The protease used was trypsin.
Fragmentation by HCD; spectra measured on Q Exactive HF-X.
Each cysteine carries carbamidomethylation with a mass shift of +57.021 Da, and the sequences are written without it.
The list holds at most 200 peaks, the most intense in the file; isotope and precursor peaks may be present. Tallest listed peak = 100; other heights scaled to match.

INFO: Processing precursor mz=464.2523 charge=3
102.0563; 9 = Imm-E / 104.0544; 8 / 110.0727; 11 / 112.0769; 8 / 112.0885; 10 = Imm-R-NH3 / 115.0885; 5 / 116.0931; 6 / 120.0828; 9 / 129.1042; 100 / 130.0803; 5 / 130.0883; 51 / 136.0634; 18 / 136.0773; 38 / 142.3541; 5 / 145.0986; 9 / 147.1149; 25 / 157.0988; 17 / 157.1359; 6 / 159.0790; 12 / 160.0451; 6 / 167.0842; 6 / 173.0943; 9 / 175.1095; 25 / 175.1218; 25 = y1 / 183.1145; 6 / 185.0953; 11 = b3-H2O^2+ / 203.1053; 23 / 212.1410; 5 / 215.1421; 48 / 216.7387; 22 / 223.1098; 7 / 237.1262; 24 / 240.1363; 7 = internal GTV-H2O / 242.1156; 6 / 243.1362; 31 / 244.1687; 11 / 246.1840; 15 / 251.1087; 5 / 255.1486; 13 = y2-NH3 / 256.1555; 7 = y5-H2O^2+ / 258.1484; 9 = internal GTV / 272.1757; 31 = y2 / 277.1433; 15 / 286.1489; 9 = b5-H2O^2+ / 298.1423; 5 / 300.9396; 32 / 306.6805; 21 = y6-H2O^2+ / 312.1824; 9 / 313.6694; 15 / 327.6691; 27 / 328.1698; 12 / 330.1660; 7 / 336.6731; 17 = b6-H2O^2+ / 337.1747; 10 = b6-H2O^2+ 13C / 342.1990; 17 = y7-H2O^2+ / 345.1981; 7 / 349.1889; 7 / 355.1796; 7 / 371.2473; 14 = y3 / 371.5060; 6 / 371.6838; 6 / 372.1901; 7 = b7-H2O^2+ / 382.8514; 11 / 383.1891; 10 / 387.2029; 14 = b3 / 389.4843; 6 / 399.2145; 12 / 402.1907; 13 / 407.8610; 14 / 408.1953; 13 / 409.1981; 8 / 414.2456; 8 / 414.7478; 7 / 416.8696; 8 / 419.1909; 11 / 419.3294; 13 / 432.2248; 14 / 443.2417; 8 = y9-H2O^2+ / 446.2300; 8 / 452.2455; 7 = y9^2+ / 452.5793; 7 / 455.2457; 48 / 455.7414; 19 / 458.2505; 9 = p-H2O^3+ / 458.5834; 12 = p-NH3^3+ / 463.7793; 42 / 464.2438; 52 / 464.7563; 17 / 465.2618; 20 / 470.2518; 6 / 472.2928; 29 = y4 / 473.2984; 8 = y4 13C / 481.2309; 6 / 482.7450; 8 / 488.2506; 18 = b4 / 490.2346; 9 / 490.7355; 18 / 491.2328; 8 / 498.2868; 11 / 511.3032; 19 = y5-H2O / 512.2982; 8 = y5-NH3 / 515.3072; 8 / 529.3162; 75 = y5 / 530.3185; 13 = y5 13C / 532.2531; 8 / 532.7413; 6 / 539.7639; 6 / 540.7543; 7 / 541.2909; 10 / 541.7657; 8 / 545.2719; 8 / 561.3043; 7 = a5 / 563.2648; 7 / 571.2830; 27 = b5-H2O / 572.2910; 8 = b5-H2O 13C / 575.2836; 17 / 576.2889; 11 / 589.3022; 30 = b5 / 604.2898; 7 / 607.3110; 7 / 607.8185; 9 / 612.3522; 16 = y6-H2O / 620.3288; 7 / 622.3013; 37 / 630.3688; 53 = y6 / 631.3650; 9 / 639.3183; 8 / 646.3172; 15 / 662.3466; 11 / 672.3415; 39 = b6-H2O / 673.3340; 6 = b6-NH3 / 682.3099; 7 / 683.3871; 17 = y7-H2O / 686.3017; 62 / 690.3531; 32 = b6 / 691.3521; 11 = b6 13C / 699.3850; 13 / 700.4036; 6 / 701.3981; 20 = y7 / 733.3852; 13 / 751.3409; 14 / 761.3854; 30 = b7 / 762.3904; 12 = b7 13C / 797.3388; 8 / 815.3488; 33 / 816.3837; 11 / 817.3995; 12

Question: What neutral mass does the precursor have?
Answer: It comes to 1389.735 Da, via (m/z − 1.00728) × 3.

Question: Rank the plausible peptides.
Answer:
* RTETTTATGTVPR	99%

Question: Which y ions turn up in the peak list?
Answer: y1, y2, y3, y4, y5, y6, y7 and y9.

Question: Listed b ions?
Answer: b3, b4, b5, b6 and b7.

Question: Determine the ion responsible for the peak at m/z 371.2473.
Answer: The peak at m/z 371.2473 is the ion y3, which here means the last 3 residues (VPR), charge 1+.

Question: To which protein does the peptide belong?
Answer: Penicillin-binding protein 2 (MX635_06610, A0AAW8RAS6, Carnobacterium divergens), residues 58 to 70; it is shared, with other genes numbering 1.